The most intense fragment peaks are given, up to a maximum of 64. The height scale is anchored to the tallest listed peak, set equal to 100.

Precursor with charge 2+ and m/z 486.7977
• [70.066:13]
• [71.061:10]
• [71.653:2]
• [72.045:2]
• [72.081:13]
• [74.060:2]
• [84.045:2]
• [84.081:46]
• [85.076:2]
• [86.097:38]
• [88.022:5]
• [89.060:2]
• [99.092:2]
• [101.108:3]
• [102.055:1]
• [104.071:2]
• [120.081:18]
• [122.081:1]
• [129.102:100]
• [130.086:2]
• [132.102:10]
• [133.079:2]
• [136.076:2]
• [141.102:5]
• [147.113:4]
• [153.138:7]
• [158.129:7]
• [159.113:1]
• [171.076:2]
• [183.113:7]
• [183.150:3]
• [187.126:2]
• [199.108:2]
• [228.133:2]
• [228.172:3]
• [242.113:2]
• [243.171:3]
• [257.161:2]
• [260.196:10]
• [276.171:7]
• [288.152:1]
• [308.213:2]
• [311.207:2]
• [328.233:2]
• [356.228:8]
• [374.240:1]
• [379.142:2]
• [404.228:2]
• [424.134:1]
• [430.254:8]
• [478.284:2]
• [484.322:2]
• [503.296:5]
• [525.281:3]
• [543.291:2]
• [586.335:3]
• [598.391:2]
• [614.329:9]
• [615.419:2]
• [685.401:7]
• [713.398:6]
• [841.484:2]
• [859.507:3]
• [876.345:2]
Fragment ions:
* 132.102 = y1 +I
* 260.196 = y2 +K
* 615.419 = y6
* 308.213 = y6²⁺
* 543.291 = b5
* 614.329 = b6 +A
* 713.398 = b7 +V
* 841.484 = b8 +K
* 243.171 = y2-NH3
* 598.391 = y6-NH3
* 525.281 = b5-H2O
* 84.045 = a1
* 183.113 = a2
* 586.335 = a6
* 685.401 = a7
* 478.284 = parent-NH3²⁺
* 228.133 = internal-GAV
* 257.161 = internal-KGA
* 356.228 = internal-KGAV
* 404.228 = internal-FKGA
* 72.081 = Imm-V
* 84.081 = Imm-K-NH3
* 86.097 = Imm-L/I
* 101.108 = Imm-K
* 120.081 = Imm-F
Best candidate: [-17.0265]-QVFKGAVKI (prob. 95%)
Mass error: +0.5 ppm
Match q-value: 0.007
Protein match: Squalene synthase (FDFT1, P37268)
Position in protein: 308-316
Protein's organism: Homo sapiens
Order not shown by the fragments: Q1-F3, K4-G5

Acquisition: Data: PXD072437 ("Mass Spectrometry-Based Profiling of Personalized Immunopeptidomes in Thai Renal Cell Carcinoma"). Source species: Homo sapiens. Conditions of this sample: material: kidney tumour tissue; clinical group: renal cell carcinoma; extract: HLA class I immunopeptides (W6/32 immunoprecipitation); fraction: 2. Protease treatment was omitted before the peptides were measured. Instrument for these spectra: Q Exactive HF.